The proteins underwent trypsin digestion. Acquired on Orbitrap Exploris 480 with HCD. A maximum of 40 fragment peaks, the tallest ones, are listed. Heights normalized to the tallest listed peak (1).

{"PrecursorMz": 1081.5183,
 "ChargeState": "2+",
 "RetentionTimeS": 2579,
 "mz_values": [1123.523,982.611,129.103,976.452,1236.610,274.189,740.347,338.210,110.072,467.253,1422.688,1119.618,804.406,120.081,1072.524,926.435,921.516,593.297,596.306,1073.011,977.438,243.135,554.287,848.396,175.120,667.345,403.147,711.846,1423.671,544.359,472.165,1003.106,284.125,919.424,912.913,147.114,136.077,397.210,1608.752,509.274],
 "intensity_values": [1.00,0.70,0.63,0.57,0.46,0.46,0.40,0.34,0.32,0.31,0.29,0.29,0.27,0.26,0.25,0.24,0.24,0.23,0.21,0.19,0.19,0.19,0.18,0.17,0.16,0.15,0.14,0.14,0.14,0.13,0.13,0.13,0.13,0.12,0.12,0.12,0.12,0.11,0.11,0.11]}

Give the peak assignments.
147.11,y_1
509.27,y_4
596.31,y_5
667.35,y_6
804.41,y_7
919.42,y_8
976.45,y_9
1123.52,y_10
1236.61,y_11
1422.69,y_12
711.85,y_12²⁺
1608.75,y_14
848.40,y_15²⁺
912.91,y_16²⁺
338.21,b_3
467.25,b_4
554.29,b_5
740.35,b_7
926.44,b_8
129.10,y_1-H2O
593.30,b_6-H2O
1072.52,precursor-H2O²⁺
1073.01,precursor-NH3²⁺
243.14,int(IE)
403.15,int(ESGE)
110.07,Imm-H
120.08,Imm-F

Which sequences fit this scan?
1. [-17.0265]-QIIESGEWIFGDHASSFQK	0.99